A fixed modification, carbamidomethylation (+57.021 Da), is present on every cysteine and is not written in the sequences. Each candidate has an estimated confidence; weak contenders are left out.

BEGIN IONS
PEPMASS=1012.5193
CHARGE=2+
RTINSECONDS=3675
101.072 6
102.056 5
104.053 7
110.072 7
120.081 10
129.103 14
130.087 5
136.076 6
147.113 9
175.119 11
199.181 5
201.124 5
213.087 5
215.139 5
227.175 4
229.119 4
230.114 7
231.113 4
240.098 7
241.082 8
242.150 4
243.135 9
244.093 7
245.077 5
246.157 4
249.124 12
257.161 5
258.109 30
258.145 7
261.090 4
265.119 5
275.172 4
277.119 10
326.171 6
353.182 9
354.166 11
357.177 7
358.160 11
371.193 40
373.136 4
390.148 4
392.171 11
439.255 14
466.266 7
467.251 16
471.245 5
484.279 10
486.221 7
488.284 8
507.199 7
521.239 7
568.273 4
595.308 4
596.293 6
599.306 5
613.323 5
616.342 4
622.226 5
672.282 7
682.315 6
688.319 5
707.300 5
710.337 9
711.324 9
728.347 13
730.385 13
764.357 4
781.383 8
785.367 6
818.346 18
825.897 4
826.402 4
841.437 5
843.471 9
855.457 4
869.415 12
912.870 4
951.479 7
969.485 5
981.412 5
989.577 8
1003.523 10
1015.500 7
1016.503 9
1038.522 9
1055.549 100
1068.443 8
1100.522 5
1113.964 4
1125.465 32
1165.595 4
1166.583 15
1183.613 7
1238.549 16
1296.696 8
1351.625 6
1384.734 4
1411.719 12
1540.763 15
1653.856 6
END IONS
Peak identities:
y1 +K 147.113
y2 +Q 275.172
y4 +NV 488.284
y5 +Q 616.342
y6 +N 730.385
y7 +I 843.471
y9 +PD 1055.549
y10 +Q 1183.613
y11 +L 1296.696
y12 +D 1411.719
y13 +E 1540.763
y14 +I 1653.856
b2 +QE 258.109
b3 +L 371.193
b4 +I 484.279
b5 +E 613.323
b6 +D 728.347
b7 +L 841.437
b8 +Q 969.485
y1-H2O 129.103
y1-NH3 130.087
y2-H2O 257.161
y2-NH3 258.145
y9-NH3 1038.522
y10-H2O 1165.595
y10-NH3 1166.583
b2-H2O 240.098
b2-NH3 241.082
b3-H2O 353.182
b3-NH3 354.166
b4-H2O 466.266
b4-NH3 467.251
b5-H2O 595.308
b5-NH3 596.293
b6-H2O 710.337
b6-NH3 711.324
b8-H2O 951.479
a1 101.072
a2 230.114
prec-H2O^2 1003.523
int LI-CO 199.181
int DL-CO 201.124
int PD 213.087
int EL-CO 215.139
int LI 227.175
int DL 229.119
int LQ 242.150
int EL 243.135
int ED 245.077
int PDI 326.171
int DLQ 357.177
int IED 358.160
int LIED 471.245
int EDLQ 486.221
int PDINQ 568.273
int PDINQN 682.315
immonium E 102.056
Likeliest peptide: QELIEDLQPDINQNVQK, confident, 99%
Calculated monoisotopic mass: 2023.0222 Da
Neutral mass: 2023.024 Da
Residues whose order the peaks leave open: Q1-E2, P9-D10, N14-V15

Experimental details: The sample was taken from Homo sapiens. Digestion enzyme: trypsin. Acquired with HCD fragmentation.